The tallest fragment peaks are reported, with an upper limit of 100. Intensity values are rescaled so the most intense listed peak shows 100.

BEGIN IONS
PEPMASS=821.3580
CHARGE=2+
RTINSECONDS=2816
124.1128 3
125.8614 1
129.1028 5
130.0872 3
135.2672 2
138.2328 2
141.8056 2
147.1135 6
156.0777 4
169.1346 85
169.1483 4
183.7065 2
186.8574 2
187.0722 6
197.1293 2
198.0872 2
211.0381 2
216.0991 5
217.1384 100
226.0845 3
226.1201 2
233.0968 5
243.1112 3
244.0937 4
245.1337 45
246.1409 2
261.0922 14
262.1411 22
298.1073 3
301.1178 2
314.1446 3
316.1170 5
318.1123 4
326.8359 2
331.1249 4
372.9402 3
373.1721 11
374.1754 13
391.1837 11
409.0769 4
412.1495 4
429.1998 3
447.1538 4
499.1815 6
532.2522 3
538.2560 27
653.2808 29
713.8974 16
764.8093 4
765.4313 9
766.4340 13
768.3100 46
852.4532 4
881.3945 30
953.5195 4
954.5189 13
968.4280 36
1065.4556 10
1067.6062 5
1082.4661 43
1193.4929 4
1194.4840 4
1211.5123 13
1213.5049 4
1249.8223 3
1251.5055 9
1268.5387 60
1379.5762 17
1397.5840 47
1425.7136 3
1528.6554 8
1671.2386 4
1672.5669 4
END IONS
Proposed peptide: LMEGENSLDDFEDK (high, 99%)
Molecular formula: C68H104N16O29S
Calculated mass: 1640.6876 Da
Matched intensity: 72%
From protein: Interferon-induced protein with tetratricopeptide repeats 2 (IFIT2, P09913)
Residues: 24-37
Ion assignments: 129.1028 y(1)-H2O+; 130.0872 y(1)-NH3+; 147.1135 y(1)+; 187.0722 EG internal; 216.0991 EN-CO internal; 217.1384 a(2)+; 226.0845 EN-H2O internal; 233.0968 ME-CO internal; 244.0937 EN internal; 245.1337 b(2)+; 261.0922 ME internal; 262.1411 y(2)+; 298.1073 EGE-H2O internal; 301.1178 GEN internal; 316.1170 EGE internal; 318.1123 MEG internal; 331.1249 ENS internal; 373.1721 y(3)-H2O+; 374.1754 b(3)+; 391.1837 y(3)+; 447.1538 MEGE internal; 538.2560 y(4)+; 653.2808 y(5)+; 764.8093 y(13)++; 768.3100 y(6)+; 881.3945 y(7)+; 968.4280 y(8)+; 1065.4556 y(9)-NH3+; 1082.4661 y(9)+; 1193.4929 y(10)-H2O+; 1194.4840 y(10)-NH3+; 1211.5123 y(10)+; 1268.5387 y(11)+; 1379.5762 y(12)-H2O+; 1397.5840 y(12)+

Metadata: The sample material stems from Homo sapiens. Which fragmentation method? HCD.